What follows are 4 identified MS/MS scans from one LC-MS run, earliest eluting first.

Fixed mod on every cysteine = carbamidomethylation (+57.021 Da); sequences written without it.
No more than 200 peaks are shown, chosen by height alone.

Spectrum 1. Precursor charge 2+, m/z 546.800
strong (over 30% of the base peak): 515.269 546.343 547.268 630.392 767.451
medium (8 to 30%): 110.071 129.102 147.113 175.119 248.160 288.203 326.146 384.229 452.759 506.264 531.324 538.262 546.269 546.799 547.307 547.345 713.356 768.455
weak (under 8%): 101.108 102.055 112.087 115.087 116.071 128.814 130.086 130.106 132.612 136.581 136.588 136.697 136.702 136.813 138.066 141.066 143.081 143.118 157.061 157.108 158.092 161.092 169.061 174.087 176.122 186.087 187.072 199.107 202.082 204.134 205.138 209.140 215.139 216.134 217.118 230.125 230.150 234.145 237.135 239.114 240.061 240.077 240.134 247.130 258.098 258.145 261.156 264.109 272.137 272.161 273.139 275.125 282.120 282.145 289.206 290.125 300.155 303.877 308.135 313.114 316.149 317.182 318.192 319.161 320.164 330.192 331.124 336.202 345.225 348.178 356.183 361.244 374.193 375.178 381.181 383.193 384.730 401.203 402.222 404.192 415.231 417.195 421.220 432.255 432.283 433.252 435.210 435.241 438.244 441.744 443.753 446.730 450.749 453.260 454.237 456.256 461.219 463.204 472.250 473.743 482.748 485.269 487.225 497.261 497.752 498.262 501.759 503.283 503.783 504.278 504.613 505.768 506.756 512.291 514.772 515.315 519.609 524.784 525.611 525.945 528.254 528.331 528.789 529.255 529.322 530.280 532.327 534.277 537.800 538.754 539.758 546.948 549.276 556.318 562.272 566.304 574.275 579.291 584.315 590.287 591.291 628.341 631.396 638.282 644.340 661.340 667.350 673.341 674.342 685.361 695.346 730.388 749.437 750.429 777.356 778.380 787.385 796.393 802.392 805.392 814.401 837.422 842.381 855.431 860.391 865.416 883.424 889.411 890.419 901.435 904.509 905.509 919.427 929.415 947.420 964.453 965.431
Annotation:
- y1 +R, 175.12
- y2 +L, 288.20
- y3 +G, 345.23
- y4 +S, 432.26
- y5 +V, 531.32
- y6 +V, 630.39
- y7 +H, 767.45
- y7 2+, 384.23
- y8 +H, 904.51
- y8 2+, 452.76
- y9 2+ +T, 503.28
- b3 +STH, 326.15
- b4 +H, 463.20
- b5 +V, 562.27
- b6 +V, 661.34
- b8 +SG, 805.39
- y1-H2O, 157.11
- y1-NH3, 158.09
- y4-NH3, 415.23
- y7-H2O, 749.44
- y7-NH3, 750.43
- y8-H2O 2+, 443.75
- b3-H2O, 308.14
- b8-H2O, 787.39
- a2, 161.09
- a4, 435.21
- a5, 534.28
- precursor 2+, 546.80
- int HV-CO, 209.14
- int HV, 237.14
- int TH, 239.11
- int SGL-H2O, 240.13
- int HH-CO, 247.13
- int SGL, 258.15
- int HH, 275.13
- int HVV, 336.20
- int HHV, 374.19
- immonium H, 110.07
- immonium R-NH3, 112.09
- y1 isotope, 176.12
- y7 2+ isotope, 384.73
- y8 2+ isotope, 453.26
- y9 2+ isotope, 503.78
- y5 isotope, 532.33
- y6 isotope, 631.40
- y7 isotope, 768.46
- y8 isotope, 905.51
Interpretation: STHHVVSGLR, 0.99
Elemental formula: C46H77N17O14

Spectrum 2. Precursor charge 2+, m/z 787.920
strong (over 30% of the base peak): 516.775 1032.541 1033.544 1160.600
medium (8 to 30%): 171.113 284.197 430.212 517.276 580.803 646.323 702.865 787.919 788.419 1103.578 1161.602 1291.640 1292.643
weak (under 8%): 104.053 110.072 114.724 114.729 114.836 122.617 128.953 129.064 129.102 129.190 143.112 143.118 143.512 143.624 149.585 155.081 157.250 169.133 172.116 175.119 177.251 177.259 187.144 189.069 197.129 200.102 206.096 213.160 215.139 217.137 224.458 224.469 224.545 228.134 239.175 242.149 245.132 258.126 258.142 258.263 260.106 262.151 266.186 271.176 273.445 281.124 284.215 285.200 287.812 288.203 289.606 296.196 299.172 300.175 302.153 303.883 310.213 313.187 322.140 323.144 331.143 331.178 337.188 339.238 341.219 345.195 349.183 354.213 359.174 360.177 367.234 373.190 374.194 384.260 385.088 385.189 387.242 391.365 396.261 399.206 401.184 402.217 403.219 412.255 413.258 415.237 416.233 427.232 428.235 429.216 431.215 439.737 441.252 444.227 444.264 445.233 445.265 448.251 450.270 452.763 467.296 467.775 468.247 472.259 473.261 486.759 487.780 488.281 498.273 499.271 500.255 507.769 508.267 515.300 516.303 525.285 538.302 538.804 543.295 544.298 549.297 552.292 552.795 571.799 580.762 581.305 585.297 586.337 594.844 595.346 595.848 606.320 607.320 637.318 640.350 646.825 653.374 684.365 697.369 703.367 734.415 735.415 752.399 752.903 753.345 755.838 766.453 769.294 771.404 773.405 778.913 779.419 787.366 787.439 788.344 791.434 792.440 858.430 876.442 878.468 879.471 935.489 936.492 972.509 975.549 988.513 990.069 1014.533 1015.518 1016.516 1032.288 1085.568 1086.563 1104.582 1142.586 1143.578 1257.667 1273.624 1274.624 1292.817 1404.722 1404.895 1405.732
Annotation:
- y1 +R, 175.12
- y2 +S, 262.15
- y3 +S, 349.18
- y4 +V, 448.25
- y5 +T, 549.30
- y6 +G, 606.32
- y7 +K, 734.42
- y8 +G, 791.43
- y9 +S, 878.47
- y9 2+, 439.74
- y10 +G, 935.49
- y10 2+, 468.25
- y11 +P, 1032.54
- y11 2+, 516.78
- y12 +A, 1103.58
- y12 2+, 552.29
- y13 +G, 1160.60
- y13 2+, 580.80
- y14 +M, 1291.64
- y14 2+, 646.32
- y15 +I, 1404.72
- y15 2+, 702.87
- y16 2+ +V, 752.40
- b2 +AV, 171.11
- b3 +I, 284.20
- b4 +M, 415.24
- b5 +G, 472.26
- b6 +A, 543.30
- b7 +P, 640.35
- b8 +G, 697.37
- y11-H2O, 1014.53
- y11-NH3, 1015.52
- y11-H2O 2+, 507.77
- y12-H2O, 1085.57
- y13-H2O, 1142.59
- y13-H2O 2+, 571.80
- y14-H2O, 1273.62
- y14-H2O 2+, 637.32
- b3-H2O, 266.19
- b6-H2O, 525.29
- a2, 143.12
- a4, 387.24
- a5, 444.26
- a6, 515.30
- precursor-H2O 2+, 778.91
- precursor 2+, 787.92
- int GA, 129.06
- int PG, 155.08
- int MG, 189.07
- int VI, 213.16
- int IM-CO, 217.14
- int IM, 245.13
- int MGA, 260.11
- int IMG, 302.15
- int IMGA, 373.19
- int PGSGK, 427.23
- immonium M, 104.05
- b2 isotope, 172.12
- b3 isotope, 285.20
- int IMGA isotope, 374.19
- int PGSGK isotope, 428.24
- a5 isotope, 445.27
- b5 isotope, 473.26
- y11-H2O 2+ isotope, 508.27
- a6 isotope, 516.30
- y11 2+ isotope, 517.28
- b6 isotope, 544.30
- y12 2+ isotope, 552.80
- y13 2+ isotope, 581.31
- y6 isotope, 607.32
- y14 2+ isotope, 646.83
- y15 2+ isotope, 703.37
- y7 isotope, 735.42
- y16 2+ isotope, 752.90
- precursor-H2O 2+ isotope, 779.42
- precursor 2+ isotope, 788.42
- y8 isotope, 792.44
- y9 isotope, 879.47
- y10 isotope, 936.49
- y11-NH3 isotope, 1016.52
- y11 isotope, 1033.54
- y12-H2O isotope, 1086.56
- y12 isotope, 1104.58
- y13 isotope, 1161.60
- y14-H2O isotope, 1274.62
- y14 isotope, 1292.64
- y15 isotope, 1405.73
Interpretation: AVIMGAPGSGKGTVSSR, 0.99
Elemental formula: C65H115N21O22S

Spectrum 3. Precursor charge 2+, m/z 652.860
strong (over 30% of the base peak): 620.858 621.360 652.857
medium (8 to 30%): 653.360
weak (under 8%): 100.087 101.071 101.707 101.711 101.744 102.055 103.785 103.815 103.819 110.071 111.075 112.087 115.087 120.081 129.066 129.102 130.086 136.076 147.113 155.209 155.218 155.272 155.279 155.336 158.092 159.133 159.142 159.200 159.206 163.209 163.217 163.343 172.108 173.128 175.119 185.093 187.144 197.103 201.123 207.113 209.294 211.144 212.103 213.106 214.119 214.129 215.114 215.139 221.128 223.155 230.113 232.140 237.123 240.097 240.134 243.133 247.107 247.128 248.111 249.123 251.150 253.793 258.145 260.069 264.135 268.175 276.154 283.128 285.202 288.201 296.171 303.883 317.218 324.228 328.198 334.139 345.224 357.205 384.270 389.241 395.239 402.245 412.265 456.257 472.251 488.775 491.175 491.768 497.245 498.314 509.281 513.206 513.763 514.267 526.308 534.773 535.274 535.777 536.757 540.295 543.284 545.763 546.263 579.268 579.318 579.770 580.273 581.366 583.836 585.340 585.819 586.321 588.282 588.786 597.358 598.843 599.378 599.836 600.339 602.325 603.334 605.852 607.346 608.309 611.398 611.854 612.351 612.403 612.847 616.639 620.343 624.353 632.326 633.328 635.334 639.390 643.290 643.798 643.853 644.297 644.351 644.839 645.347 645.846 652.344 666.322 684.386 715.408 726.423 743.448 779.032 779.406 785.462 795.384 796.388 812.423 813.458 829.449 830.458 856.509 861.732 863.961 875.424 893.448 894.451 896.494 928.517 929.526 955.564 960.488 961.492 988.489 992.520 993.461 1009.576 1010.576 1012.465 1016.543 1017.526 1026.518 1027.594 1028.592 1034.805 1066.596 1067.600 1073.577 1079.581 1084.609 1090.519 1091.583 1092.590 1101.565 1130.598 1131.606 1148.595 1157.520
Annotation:
- y1 +R, 175.12
- y2 +G, 232.14
- y3 +L, 345.22
- y6 +SSM(ox), 666.32
- y7 +I, 779.41
- y8 +N, 893.45
- y9 +V, 992.52
- y10 +V, 1091.58
- b2 +GR, 214.13
- b4 +VV, 412.27
- b5 +N, 526.31
- b6 +I, 639.39
- b7 +S, 726.42
- b8 +S, 813.46
- b9 +M(ox), 960.49
- b10 +L, 1073.58
- b11 +G, 1130.60
- y1-NH3, 158.09
- y2-NH3, 215.11
- y3-NH3, 328.20
- y6-CH4SO, 602.33
- y7-CH4SO, 715.41
- y8-CH4SO, 829.45
- y9-CH4SO, 928.52
- b2-NH3, 197.10
- b3-NH3, 296.17
- b4-NH3, 395.24
- b5-NH3, 509.28
- b9-CH4SO, 896.49
- b10-CH4SO, 1009.58
- b11-CH4SO, 1066.60
- a3, 285.20
- a4, 384.27
- a5, 498.31
- a6, 611.40
- a8, 785.46
- precursor-CH4SO 2+, 620.86
- precursor-H2O 2+, 643.85
- precursor 2+, 652.86
- immonium R-NH3, 112.09
- a6 isotope, 612.40
- precursor-CH4SO 2+ isotope, 621.36
- precursor-H2O 2+ isotope, 644.35
- precursor 2+ isotope, 653.36
- y8-CH4SO isotope, 830.46
- y8 isotope, 894.45
- y9-CH4SO isotope, 929.53
- b9 isotope, 961.49
- b10-CH4SO isotope, 1010.58
- b11-CH4SO isotope, 1067.60
- y10 isotope, 1092.59
- b11 isotope, 1131.61
Interpretation: GRVVNISSM(ox)LGR, 0.90
Elemental formula: C53H97N19O17S

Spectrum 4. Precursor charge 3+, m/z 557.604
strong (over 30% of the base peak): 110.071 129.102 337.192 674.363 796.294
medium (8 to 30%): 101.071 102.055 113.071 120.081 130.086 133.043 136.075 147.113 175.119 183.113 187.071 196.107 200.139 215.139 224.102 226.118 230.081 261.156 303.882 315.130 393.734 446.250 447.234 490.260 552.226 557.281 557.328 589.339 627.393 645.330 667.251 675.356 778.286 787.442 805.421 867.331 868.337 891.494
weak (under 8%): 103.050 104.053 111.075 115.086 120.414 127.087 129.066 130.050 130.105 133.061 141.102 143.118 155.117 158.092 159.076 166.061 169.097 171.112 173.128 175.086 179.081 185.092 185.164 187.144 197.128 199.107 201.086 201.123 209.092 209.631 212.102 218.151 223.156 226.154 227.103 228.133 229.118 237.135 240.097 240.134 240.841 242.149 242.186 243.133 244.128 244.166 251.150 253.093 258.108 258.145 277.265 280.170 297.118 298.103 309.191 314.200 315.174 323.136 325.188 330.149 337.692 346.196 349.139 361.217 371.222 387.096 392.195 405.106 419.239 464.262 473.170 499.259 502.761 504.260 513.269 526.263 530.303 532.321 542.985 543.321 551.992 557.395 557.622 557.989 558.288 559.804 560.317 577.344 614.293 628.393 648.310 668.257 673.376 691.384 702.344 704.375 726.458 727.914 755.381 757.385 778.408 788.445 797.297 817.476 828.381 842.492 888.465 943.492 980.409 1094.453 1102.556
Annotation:
- y1 +K, 147.11
- y2 +N, 261.16
- y3 +M, 392.20
- y4 +C, 552.23
- y5 +D, 667.25
- y6 +E, 796.29
- y7 +A, 867.33
- y8 +L, 980.41
- y9 +N, 1094.45
- b2 +QV, 228.13
- b4 +VH, 464.26
- b5 +L, 577.34
- b6 +N, 691.38
- b6 2+, 346.20
- y1-H2O, 129.10
- y1-NH3, 130.09
- y2-NH3, 244.13
- y6-H2O, 778.29
- b3-H2O, 309.19
- b4-H2O, 446.25
- b4-NH3, 447.23
- b5-NH3, 560.32
- b5-H2O 2+, 280.17
- b6-H2O, 673.38
- b6-NH3, 674.36
- b6-H2O 2+, 337.19
- b7-NH3, 787.44
- b7-H2O 2+, 393.73
- b10-NH3, 1102.56
- a1, 101.07
- a2, 200.14
- int EDC-H2O, 387.10
- int EDC, 405.11
- immonium E, 102.06
- immonium M, 104.05
- immonium H, 110.07
- immonium C(cam), 133.04
- immonium H isotope, 111.08
- y1-H2O isotope, 130.11
- b6-H2O 2+ isotope, 337.69
- y5 isotope, 668.26
- b7-NH3 isotope, 788.45
- y6 isotope, 797.30
- y7 isotope, 868.34
Interpretation: QVVHLNLAEDCMNK, 0.99
Elemental formula: C69H115N21O23S2

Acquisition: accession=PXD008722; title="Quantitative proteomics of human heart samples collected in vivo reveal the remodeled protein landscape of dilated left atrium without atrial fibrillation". Derived from Homo sapiens. Deep label-free proteomics of cardiac biopsies taken during mitral valve surgery from patients with mitral valve regurgitation and dilated left atrium but no atrial fibrillation, comparing right atrium, left atrium and left ventricle. These runs cover only right atrial biopsies from three individuals, each pre-fractionated into 12 high-pH fractions. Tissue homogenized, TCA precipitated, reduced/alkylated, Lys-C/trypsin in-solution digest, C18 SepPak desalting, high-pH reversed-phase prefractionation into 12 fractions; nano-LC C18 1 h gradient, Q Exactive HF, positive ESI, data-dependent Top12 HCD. The sample: material: right atrium biopsy; clinical group: mitral valve regurgitation; fraction: 8. Proteins were proteolysed with trypsin. Fragmentation = HCD.